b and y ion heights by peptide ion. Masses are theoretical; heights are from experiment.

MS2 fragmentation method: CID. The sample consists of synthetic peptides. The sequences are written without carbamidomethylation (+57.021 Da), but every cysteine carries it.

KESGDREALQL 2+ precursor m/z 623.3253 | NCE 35
258.145	30	b2
259.116	40	b5++
260.160	60	y2
373.245	20	y3
437.207	20	b8++
493.749	140	b9++
494.757	10	y9++
517.225	120	b5
557.778	999	b10++
559.278	220	y10++
673.326	20	b6
729.425	160	y6
802.369	50	b7
844.452	10	y7
873.406	80	b8
901.474	50	y8
986.490	270	b9
988.506	250	y9
1117.548	220	y10

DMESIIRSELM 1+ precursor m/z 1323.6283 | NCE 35
635.318	20	y5
748.402	20	y6
845.419	60	b7
861.486	20	y7
932.451	20	b8
948.518	330	y8
1061.493	220	b9
1077.561	70	y9
1174.577	110	b10
1208.601	999	y10

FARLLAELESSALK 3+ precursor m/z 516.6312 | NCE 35
147.113	10	y1
219.113	10	b2
260.197	40	y2
301.195	50	b5++
317.674	40	y6++
331.234	50	y3
336.713	70	b6++
374.216	350	y7++
375.214	50	b3
401.235	420	b7++
418.266	140	y4
438.737	40	y8++
457.777	719	b8++
474.256	70	y9++
488.298	80	b4
505.298	709	y5
522.298	10	b9++
565.814	80	b10++
601.382	170	b5
609.330	10	b11++
634.341	999	y6
644.848	80	b12++
665.390	70	y12++
672.419	200	b6
701.390	130	b13++
747.425	380	y7
801.462	460	b7
876.467	60	y8
914.546	70	b8
947.504	30	y9

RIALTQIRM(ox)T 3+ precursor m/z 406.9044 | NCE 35
120.066	57	y1
171.118	38	b3++
212.105	94	y3++
227.660	19	b4++
267.101	19	y2
268.647	245	y4++
270.192	113	b2
278.184	283	b5++
332.676	999	y5++
341.230	226	b3
342.214	226	b6++
383.200	226	y6++
398.756	490	b7++
423.202	471	y3
439.742	38	y7++
454.314	528	b4
475.260	19	y8++
476.806	132	b8++
531.802	57	y9++
536.286	679	y4
550.324	547	b9++
555.361	264	b5
664.345	189	y5
683.420	302	b6

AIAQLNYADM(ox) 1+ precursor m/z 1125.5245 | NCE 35
352.117	40	y3
384.224	60	b4
497.308	200	b5
515.181	180	y4
611.351	310	b6
629.224	599	y5
742.308	350	y6
774.414	999	b7
845.452	789	b8
870.366	350	y7
941.403	669	y8
960.479	969	b9